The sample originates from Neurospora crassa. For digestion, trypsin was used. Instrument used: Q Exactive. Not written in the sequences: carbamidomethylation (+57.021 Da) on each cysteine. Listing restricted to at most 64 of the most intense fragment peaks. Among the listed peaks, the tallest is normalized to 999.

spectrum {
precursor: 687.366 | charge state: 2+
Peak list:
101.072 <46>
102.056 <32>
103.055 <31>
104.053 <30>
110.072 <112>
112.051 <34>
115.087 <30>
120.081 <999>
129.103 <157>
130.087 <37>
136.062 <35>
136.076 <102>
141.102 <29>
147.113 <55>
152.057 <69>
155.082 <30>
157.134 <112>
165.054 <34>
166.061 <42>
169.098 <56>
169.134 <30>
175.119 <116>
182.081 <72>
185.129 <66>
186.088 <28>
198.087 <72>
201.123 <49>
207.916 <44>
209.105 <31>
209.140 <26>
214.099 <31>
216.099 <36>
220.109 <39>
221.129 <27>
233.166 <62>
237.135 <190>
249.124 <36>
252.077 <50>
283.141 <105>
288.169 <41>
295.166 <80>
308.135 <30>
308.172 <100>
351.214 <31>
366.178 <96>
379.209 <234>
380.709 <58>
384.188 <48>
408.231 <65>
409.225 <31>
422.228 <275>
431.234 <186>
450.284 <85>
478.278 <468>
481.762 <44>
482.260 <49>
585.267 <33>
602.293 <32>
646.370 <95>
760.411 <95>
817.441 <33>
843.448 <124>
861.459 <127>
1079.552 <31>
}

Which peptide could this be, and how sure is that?
VHAAVPANTFAIY - very strong, 99%

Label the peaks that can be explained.
immonium H	110.072
immonium F	120.081
immonium Y	136.076
internal PA-CO	141.102
internal AI-CO	157.134
internal PA	169.098
y1	182.081
internal AI	185.129
internal AN	186.088
internal NT-H2O	198.087
internal HA	209.105
a2	209.140
internal NT	216.099
internal TF-CO	221.129
b2	237.135
internal TF	249.124
internal PAN	283.141
b6^2	288.169
y2	295.166
b3	308.172
a4	351.214
b4	379.209
b8^2	380.709
internal PANT	384.188
b9-H2O^2	422.228
b9^2	431.234
a5	450.284
b5	478.278
internal PANTFA	602.293
b7	646.370
b8	760.411
b9-H2O	843.448
b9	861.459

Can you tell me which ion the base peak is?
Identity of m/z 120.081: immonium F - the immonium ion of phenylalanine.

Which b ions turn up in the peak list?
b2, b3, b4, b5, b6, b7, b8 and b9.

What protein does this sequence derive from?
Nascent polypeptide-associated complex subunit beta (npc-2, Q7SDU4), residues 77 to 89.

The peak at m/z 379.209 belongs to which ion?
The ion observed at m/z 379.209 is b4. It represents the first 4 residues (VHAA), charge 1+.